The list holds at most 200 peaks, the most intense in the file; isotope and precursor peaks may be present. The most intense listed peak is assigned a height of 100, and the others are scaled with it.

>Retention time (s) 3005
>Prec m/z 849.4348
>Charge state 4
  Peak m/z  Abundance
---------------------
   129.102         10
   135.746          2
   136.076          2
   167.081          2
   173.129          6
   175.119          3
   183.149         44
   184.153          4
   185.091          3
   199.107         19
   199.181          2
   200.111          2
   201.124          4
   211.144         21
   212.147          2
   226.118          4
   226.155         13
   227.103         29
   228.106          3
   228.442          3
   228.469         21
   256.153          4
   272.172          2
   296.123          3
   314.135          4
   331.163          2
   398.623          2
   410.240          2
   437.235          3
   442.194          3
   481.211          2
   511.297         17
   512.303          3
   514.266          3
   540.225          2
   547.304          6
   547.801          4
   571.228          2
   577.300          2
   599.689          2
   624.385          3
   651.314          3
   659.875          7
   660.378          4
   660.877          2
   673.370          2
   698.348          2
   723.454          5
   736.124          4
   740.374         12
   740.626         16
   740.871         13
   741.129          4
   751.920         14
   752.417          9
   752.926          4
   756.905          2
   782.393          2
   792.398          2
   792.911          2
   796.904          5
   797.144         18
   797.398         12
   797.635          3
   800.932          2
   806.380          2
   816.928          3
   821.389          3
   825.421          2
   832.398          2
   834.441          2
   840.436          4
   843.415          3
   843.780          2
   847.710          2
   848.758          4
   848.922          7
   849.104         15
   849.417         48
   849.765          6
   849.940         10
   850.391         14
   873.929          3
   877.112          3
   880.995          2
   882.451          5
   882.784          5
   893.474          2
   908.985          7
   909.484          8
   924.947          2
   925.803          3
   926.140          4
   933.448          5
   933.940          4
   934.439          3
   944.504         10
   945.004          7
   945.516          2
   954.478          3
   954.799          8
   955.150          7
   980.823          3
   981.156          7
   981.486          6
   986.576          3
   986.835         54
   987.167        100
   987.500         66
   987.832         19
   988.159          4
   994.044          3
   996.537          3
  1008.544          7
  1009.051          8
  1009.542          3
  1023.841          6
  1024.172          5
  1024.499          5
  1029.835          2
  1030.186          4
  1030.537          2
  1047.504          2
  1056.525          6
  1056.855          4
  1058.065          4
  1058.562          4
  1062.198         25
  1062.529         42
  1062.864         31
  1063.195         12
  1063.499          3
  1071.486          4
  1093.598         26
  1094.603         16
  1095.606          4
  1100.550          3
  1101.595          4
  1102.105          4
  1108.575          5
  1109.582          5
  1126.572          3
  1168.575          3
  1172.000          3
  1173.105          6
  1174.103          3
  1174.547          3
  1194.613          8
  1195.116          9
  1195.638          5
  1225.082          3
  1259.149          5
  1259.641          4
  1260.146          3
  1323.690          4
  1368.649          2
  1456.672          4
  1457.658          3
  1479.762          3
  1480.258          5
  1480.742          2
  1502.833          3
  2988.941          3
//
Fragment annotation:
ion	m/z
internal-PS-H2O	167.081
y1	175.119
a2	183.149
a2 iso1	184.153
internal-PS	185.091
internal-PE-CO	199.107
internal-PE-CO iso1	200.111
b2	211.144
b2 iso1	212.147
internal-PK	226.155
internal-PE	227.103
internal-PE iso1	228.106
y5^2+	256.153
y2	272.172
internal-EPS-H2O	296.123
internal-EPS	314.135
internal-PSPK	410.240
b4	437.235
internal-PSEQ	442.194
y5	511.297
y5 iso1	512.303
internal-PEPSE	540.225
y11^2+	547.304
y11^2+ iso1	547.801
y6	624.385
y13^2+	659.875
y13^2+ iso1	660.378
y13^2+ iso2	660.877
y7	723.454
y15^2+	751.920
y15^2+ iso1	752.417
y26^3+	882.451
y26^3+ iso1	882.784
y18^2+	908.985
y18^2+ iso1	909.484
y19^2+	944.504
y19^2+ iso1	945.004
y28^3+	954.478
y29^3+	986.835
y29^3+ iso1	987.167
y29^3+ iso2	987.500
y29^3+ iso3	987.832
y10	996.537
y20^2+	1008.544
y20^2+ iso1	1009.051
y30^3+	1029.835
y21^2+	1058.065
y21^2+ iso1	1058.562
y31^3+	1062.198
y31^3+ iso1	1062.529
y31^3+ iso2	1062.864
y31^3+ iso3	1063.195
y11	1093.598
y11 iso1	1094.603
y11 iso2	1095.606
y22^2+	1101.595
y22^2+ iso1	1102.105
y24^2+	1194.613
y24^2+ iso1	1195.116
y25^2+	1259.149
y25^2+ iso1	1259.641
y25^2+ iso2	1260.146
y29^2+	1479.762
y29^2+ iso1	1480.258
y15	1502.833
First choice: PLPEPSEQEGESVKAGQEPSPKPGTDVIPAAPR, very strong, 98%
Mods: none
Calculated mass: 3393.7052 Da
Precursor error: +1.4 ppm
Cleavages seen: 21 of 32
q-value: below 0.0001
Species: Homo sapiens
Neutral mass: 3393.710 Da

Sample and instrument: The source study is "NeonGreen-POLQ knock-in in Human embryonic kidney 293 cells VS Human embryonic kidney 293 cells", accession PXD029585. The material is from Homo sapiens. Experimental condition: strain: HEK-293T; material: nuclear extract; extract: mNeonGreen-Trap immunoprecipitation. Protease: trypsin. Peptides were fragmented with HCD and the spectra were recorded on Orbitrap Exploris 480.